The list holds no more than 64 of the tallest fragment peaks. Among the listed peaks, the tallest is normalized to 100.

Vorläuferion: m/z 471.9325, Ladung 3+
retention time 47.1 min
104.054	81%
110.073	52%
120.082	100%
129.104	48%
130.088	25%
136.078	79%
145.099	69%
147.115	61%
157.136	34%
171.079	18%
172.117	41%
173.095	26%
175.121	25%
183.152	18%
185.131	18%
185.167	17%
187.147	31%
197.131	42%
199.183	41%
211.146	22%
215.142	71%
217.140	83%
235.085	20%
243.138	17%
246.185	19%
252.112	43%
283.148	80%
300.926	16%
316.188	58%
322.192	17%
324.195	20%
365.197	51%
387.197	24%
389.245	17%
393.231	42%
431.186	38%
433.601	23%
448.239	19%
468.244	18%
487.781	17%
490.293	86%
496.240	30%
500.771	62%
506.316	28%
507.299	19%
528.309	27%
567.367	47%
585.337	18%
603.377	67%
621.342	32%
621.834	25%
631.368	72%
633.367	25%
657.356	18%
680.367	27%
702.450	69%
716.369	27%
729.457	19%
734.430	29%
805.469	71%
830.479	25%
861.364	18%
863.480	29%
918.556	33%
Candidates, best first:
* MINHIALNNFVK	99%
Mods: none
Formula: C64H104N18O16S
Explained intensity: 37%
Observed mass: 1412.776 Da
Order not shown by the fragments: M1-I2
Annotation:
104.05 → immonium M
110.07 → immonium H
120.08 → immonium F
129.10 → y(1)-H2O
130.09 → y(1)-NH3
147.12 → y(1)
197.13 → y(3)++
217.14 → a(2)
246.19 → y(2)
322.19 → int. HIA
365.20 → int. INH
468.24 → a(4)
496.24 → b(4)
507.30 → y(4)
528.31 → y(9)++
585.34 → y(10)++
621.34 → y(5)
633.37 → y(11)-NH3++
680.37 → b(6)
734.43 → y(6)
805.47 → y(7)
918.56 → y(8)
Likely co-fragmented peptide: EIVLTLEK (2+, m/z 472.79): b(2) 243.14, y(3) 389.25, y(4) 490.29, y(5) 603.38, y(6) 702.45

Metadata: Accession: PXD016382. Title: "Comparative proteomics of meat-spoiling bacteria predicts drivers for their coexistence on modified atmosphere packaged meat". Conditions of this sample: material: bacterial cells; medium: meat simulation medium; time: exponential growth phase. The digesting enzyme was trypsin. Instrument: Q Exactive HF-X; fragmentation: HCD.